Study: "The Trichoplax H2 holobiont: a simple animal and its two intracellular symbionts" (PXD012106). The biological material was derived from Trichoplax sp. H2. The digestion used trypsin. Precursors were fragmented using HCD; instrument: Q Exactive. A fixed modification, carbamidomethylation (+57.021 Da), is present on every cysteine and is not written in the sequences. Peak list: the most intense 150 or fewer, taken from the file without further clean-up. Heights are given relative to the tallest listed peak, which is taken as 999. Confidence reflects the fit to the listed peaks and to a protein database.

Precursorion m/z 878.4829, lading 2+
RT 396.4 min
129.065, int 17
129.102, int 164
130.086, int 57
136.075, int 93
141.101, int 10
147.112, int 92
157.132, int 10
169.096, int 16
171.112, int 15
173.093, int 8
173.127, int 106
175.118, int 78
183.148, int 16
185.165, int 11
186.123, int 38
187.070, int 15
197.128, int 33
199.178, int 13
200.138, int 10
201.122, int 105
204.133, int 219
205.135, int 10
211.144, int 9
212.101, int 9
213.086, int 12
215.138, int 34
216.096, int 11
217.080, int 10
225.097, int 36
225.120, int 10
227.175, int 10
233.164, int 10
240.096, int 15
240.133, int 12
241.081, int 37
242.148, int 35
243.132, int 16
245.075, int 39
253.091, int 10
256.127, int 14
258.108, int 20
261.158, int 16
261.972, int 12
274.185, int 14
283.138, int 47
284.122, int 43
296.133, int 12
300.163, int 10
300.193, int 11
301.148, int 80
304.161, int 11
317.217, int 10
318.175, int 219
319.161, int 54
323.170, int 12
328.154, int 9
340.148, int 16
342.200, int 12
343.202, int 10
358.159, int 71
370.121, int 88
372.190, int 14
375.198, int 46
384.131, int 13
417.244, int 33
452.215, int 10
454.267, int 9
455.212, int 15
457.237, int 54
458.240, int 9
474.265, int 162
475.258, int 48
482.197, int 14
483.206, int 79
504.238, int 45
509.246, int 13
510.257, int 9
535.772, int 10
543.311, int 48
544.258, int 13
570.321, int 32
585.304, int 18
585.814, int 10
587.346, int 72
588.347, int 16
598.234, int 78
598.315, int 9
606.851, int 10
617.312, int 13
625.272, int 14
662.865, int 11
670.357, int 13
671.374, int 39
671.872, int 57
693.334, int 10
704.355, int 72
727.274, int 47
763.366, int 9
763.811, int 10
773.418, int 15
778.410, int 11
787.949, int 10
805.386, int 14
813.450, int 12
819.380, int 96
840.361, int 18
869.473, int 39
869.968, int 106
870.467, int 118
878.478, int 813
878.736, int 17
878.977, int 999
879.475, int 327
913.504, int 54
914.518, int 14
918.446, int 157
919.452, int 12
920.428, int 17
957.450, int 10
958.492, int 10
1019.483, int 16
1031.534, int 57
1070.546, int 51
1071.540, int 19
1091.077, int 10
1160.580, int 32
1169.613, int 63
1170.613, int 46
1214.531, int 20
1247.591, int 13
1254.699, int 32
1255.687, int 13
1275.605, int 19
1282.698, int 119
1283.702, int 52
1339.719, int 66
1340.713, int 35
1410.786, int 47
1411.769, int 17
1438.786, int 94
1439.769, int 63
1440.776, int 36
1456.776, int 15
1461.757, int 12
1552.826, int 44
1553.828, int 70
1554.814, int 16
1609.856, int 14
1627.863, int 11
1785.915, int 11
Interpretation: SLVDELRQEVIGVNGK (99%)
Theoretical neutral mass: 1754.9527 Da | Explained intensity: 69% | Backbone bonds with an ion: 12 of 15 | Precursor neutral mass: 1754.951 Da | Order not shown by the fragments: S1-L2, L6-R7, Q8-E9
Ions assigned: {"129.102": "y1-H2O", "130.086": "y1-NH3", "147.112": "y1", "171.112": "internal-IG", "173.127": "a2", "186.123": "y2-H2O", "201.122": "b2", "204.133": "y2", "205.135": "y2 isotope", "215.138": "internal-EL-CO", "217.080": "internal-DE-CO", "225.120": "internal-EL-H2O", "240.096": "internal-QE-H2O", "243.132": "internal-EL", "245.075": "internal-DE", "258.108": "internal-QE", "300.163": "y3-H2O", "300.193": "b3", "301.148": "y3-NH3", "318.175": "y3", "340.148": "internal-DEL-H2O", "342.200": "internal-EVI", "358.159": "internal-DEL", "417.244": "y4", "457.237": "y5-NH3", "458.240": "y5-NH3 isotope", "474.265": "y5", "535.772": "b9++", "544.258": "b5", "570.321": "y6-NH3", "585.304": "b10++", "587.346": "y6", "588.347": "y6 isotope", "606.851": "y11++", "662.865": "y12-NH3++", "670.357": "b12++", "671.374": "y12++", "671.872": "y12++ isotope", "778.410": "y14++", "813.450": "b7", "869.473": "parent-H2O++", "869.968": "parent-NH3++", "870.467": "parent-NH3++ isotope", "878.478": "parent++", "878.977": "parent++ isotope", "879.475": "parent++ 2nd isotope", "1070.546": "b9", "1071.540": "b9 isotope", "1169.613": "b10", "1170.613": "b10 isotope", "1254.699": "a11", "1282.698": "b11", "1283.702": "b11 isotope", "1339.719": "b12", "1340.713": "b12 isotope", "1410.786": "a13", "1438.786": "b13", "1456.776": "y13", "1552.826": "b14", "1553.828": "b14 isotope", "1609.856": "b15"}